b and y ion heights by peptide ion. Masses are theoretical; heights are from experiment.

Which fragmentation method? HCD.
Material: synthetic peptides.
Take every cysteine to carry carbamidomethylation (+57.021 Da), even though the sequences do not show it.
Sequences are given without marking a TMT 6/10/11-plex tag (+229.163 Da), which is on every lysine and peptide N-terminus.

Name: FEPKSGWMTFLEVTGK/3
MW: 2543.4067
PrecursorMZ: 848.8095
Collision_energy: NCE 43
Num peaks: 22
376.276 73 y1
377.239 51 b1
433.297 77 y2
480.800 8 b4²⁺
506.281 76 b2
524.316 5 b5²⁺
534.345 100 y3
552.826 33 b6²⁺
603.334 5 b3
633.413 47 y4
645.866 58 b7²⁺
711.386 50 b8²⁺
761.910 40 b9²⁺
762.456 58 y5
835.444 24 b10²⁺
875.540 19 y6
891.986 11 b11²⁺
956.508 9 b12²⁺
1020.074 7 y14²⁺
1022.608 13 y7
1104.645 6 b6
1123.656 7 y8

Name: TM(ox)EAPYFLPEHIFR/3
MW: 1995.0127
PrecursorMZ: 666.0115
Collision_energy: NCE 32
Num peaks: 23
175.119 6 y1
286.669 5 y4²⁺
322.187 3 y2
331.218 1 b1
399.716 28 y6²⁺
435.271 4 y3
456.259 5 y7²⁺
478.253 4 b2
572.330 15 y4
607.296 19 b3
659.851 2 y10²⁺
678.333 47 b4
701.373 7 y5
775.386 1 b5
781.382 3 b11²⁺
798.426 100 y6
911.510 16 y7
938.449 36 b6
1058.578 14 y8
1085.517 22 b7
1198.602 6 b8
1221.641 4 y9
1318.694 7 y10

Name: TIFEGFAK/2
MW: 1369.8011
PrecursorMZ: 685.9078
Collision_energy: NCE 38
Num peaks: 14
331.218 100 b1
376.276 57 y1
444.302 62 b2
447.313 43 y2
591.370 35 b3
594.381 17 y3
651.403 66 y4
720.413 41 b4
777.434 22 b5
780.445 29 y5
924.503 20 b6
927.514 42 y6
995.540 13 b7
1040.598 17 y7

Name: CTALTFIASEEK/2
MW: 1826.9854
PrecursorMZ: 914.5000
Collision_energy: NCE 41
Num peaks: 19
376.276 51 y1
390.201 69 b1
491.249 67 b2
505.318 29 y2
562.286 100 b3
634.361 13 y3
675.370 66 b4
721.393 30 y4
776.417 57 b5
792.430 28 y5
923.486 25 b6
1036.570 12 b7
1052.583 9 y7
1107.607 7 b8
1153.630 8 y8
1194.639 1 b9
1266.714 3 y9
1337.751 2 y10
1438.799 1 y11

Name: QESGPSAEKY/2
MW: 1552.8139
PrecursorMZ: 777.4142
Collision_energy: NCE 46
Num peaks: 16
358.229 100 b1
487.271 81 b2
539.339 49 y2
574.303 59 b3
631.325 37 b4
668.382 20 y3
728.378 7 b5
739.419 19 y4
815.410 29 b6
826.451 11 y5
886.447 19 b7
923.504 17 y6
980.525 17 y7
1015.489 19 b8
1067.557 8 y8
1196.600 5 y9

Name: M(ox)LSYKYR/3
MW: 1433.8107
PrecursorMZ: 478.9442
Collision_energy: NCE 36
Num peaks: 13
175.119 100 y1
338.182 12 y2
348.224 5 y3²⁺
377.206 10 b1
429.755 55 y4²⁺
490.290 7 b2
529.813 62 y6²⁺
549.325 29 b5²⁺
577.322 10 b3
630.857 10 b6²⁺
695.440 2 y3
858.503 5 y4
945.536 7 y5

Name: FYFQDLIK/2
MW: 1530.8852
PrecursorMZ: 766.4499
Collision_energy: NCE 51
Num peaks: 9
376.276 34 y1
377.239 100 b1
489.360 10 y2
540.302 37 b2
602.444 5 y3
687.370 9 b3
717.471 1 y4
815.429 4 b4
930.456 14 b5

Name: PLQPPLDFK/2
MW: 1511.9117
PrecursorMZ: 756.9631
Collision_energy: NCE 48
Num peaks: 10
327.223 16 b1
376.276 48 y1
440.307 100 b2
523.344 83 y2
568.366 47 b3
638.371 19 y3
665.418 1 b4
751.455 7 y4
848.508 22 y5
945.561 19 y6

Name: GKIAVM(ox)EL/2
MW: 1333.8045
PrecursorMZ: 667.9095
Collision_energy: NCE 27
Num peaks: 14
261.145 2 y2
287.192 2 b1
408.180 17 y3
414.789 26 b4²⁺
464.323 56 b5²⁺
507.248 3 y4
537.841 69 b6²⁺
578.285 1 y5
602.362 100 b7²⁺
644.450 3 b2
757.534 4 b3
828.571 5 b4
927.639 8 b5
1074.675 1 b6

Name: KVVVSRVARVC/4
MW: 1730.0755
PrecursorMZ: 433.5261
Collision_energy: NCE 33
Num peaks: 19
179.048 53 y1
278.117 12 y2
294.218 23 b1²⁺
302.665 3 y5²⁺
343.752 40 b2²⁺
376.594 50 b6³⁺
380.716 5 y6²⁺
393.286 100 b3²⁺
409.616 5 b7³⁺
424.232 3 y7²⁺
442.820 59 b4²⁺
473.766 8 y8²⁺
485.329 10 b9³⁺
486.336 26 b5²⁺
505.255 54 y4
518.352 11 b10³⁺
523.300 18 y9²⁺
572.835 24 y10²⁺
604.324 40 y5

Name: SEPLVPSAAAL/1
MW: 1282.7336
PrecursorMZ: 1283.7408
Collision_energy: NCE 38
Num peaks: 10
203.139 1 y2
317.202 20 b1
446.245 66 b2
529.298 6 y6
543.298 37 b3
656.382 100 b4
755.450 35 b5
939.535 2 b7
1010.572 2 b8
1081.609 1 b9

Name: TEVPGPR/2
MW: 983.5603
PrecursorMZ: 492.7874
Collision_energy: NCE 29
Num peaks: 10
175.119 26 y1
272.172 11 y2
331.218 7 b1
426.246 12 y4
460.260 82 b2
525.314 64 y5
559.329 100 b3
654.357 8 y6
713.403 61 b5
810.456 8 b6